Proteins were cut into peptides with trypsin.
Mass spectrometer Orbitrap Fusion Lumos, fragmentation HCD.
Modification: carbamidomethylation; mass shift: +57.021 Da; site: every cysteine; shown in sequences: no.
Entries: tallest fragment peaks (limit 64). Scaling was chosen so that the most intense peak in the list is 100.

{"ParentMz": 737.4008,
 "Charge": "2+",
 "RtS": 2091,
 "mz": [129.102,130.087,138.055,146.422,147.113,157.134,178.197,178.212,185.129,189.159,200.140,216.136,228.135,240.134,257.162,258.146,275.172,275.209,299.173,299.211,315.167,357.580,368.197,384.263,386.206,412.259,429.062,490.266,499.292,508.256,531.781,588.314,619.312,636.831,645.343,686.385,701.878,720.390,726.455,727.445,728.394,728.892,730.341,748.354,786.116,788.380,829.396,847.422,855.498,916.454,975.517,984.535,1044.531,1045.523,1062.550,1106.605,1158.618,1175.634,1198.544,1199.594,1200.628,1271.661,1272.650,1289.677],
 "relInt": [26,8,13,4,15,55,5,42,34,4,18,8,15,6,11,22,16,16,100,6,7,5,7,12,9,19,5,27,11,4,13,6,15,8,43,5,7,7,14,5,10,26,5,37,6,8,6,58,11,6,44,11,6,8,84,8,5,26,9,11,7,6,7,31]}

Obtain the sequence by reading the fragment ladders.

The precursor ion (m/z 737.4008, charge 2+) has a neutral mass of 1472.787 Da.

The y-ion series, read from the C-terminus, with a start of 19.018 (water plus a proton):
y1 147.113: +128.095 = K
y2 275.172: +128.059 = Q
y4 490.266: +215.094 = possibly N + T, or Q + S
y5 619.312: +129.046 = E
y6 748.354: +129.042 = E
y7 847.422: +99.068 = V
y8 975.517: +128.095 = K
y9 1062.550: +87.033 = S
y10 1175.634: +113.084 = L/I
y11 1289.677: +114.043 = N
How far from the last y ion to MH+? 184.12 = possibly A + L/I

b ions, from the N-terminus, starting at a proton (1.007):
b2 185.129: +184.122 = possibly A + L/I
b3 299.173: +114.044 = N
b4 412.259: +113.086 = L/I
b5 499.292: +87.033 = S
b7 726.455: +227.163 = possibly K + V
b8 855.498: +129.043 = E
b9 984.535: +129.037 = E

Result: [184.122 Da]NLSKVEE[215.094 Da]QK, incomplete where a mass is shown. Read L as L or I.

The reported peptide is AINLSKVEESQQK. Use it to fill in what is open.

AI weighs 184.121, for the gap of 184.122.
SQ weighs 215.091, for the gap of 215.094.
The peptide's calculated mass is 1472.783 Da.

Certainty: near certain
Interpreted peaks:
y1+: 147.113
y2+: 275.172
y4+: 490.266
y5+: 619.312
y6+: 748.354
y7+: 847.422
y8+: 975.517
y9+: 1062.550
y9++: 531.781
y10+: 1175.634
y10++: 588.314
y11+: 1289.677
y11++: 645.343
y12++: 701.878
b2+: 185.129
b3+: 299.173
b4+: 412.259
b5+: 499.292
b7+: 726.455
b8+: 855.498
b9+: 984.535
y1-H2O+: 129.102
y1-NH3+: 130.087
y2-H2O+: 257.162
y2-NH3+: 258.146
y3-NH3+: 386.206
y6-H2O+: 730.341
y7-H2O+: 829.396
y9-H2O+: 1044.531
y9-NH3+: 1045.523
y10-NH3+: 1158.618
y11-H2O+: 1271.661
y11-NH3+: 1272.650
y11-NH3++: 636.831
a2+: 157.134
a4+: 384.263
p-H2O++: 728.394
p-NH3++: 728.892
internal IN-CO: 200.140
internal SK: 216.136
internal IN: 228.135
internal NLS: 315.167